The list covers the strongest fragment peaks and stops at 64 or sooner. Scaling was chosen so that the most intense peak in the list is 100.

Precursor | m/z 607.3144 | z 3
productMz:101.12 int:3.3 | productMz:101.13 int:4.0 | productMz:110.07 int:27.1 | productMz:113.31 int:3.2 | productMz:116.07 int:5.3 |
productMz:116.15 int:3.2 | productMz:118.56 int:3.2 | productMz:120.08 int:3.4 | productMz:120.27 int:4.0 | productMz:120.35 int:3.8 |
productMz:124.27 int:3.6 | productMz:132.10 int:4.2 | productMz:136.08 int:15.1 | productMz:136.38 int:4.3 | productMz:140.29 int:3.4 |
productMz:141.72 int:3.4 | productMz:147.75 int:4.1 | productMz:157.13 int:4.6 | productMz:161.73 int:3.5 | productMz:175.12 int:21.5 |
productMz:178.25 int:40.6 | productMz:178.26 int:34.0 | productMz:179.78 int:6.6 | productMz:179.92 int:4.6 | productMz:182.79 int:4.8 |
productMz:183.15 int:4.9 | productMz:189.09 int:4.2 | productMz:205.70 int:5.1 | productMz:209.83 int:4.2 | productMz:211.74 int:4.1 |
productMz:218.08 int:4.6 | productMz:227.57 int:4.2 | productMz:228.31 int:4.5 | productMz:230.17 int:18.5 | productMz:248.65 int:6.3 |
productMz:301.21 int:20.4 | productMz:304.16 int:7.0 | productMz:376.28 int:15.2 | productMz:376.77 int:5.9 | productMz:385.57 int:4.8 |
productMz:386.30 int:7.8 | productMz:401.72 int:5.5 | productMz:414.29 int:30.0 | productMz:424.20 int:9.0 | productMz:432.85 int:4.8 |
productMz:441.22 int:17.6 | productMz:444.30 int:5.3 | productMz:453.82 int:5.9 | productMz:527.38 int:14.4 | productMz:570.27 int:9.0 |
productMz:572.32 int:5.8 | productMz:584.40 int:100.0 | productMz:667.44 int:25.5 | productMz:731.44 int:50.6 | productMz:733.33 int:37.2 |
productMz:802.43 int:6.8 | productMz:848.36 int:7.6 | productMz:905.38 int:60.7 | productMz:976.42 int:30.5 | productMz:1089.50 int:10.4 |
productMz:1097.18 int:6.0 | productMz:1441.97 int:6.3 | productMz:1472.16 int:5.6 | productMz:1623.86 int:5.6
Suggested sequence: [TMT6plex]-AILGM[Oxidation]LAGDYEHER
Est. probability: 0.99
Modified residues: a TMT 6/10/11-plex tag on the N-terminus and oxidation on M5; Molecular formula: C76[13C]4H127N20[15N]O25S; Mass error: +4.2 ppm; Bond coverage: 13 of 13; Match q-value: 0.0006; Observed mass: 1818.921 Da; Order not fixed by the main ion series: none
Peaks accounted for:
110.07 → Imm-H
136.08 → Imm-Y
175.12 → y1+
230.17 → whole tag
301.21 → b1+
304.16 → y2+
386.30 → a2+
414.29 → b2+
424.20 → y3-NH3+
441.22 → y3+
527.38 → b3+
570.27 → y4+
584.40 → b4+
667.44 → b5-CH4SO+
731.44 → b5+
733.33 → y5+
848.36 → y6+
905.38 → y7+
976.42 → y8+
1089.50 → y9+

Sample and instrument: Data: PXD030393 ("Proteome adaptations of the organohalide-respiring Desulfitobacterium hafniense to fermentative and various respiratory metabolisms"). The material is from Desulfitobacterium hafniense DCB-2. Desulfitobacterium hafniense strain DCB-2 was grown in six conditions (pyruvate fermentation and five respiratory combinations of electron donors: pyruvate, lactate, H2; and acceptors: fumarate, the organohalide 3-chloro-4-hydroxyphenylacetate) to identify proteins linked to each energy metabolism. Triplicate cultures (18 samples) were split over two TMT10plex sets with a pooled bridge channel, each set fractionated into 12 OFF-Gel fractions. Conditions of this sample: strain: DCB-2; material: cells; extract: OFF-Gel peptide fraction; fraction: 03. The protease here was trypsin. MS instrument: Orbitrap Fusion Lumos | fragmentation: HCD.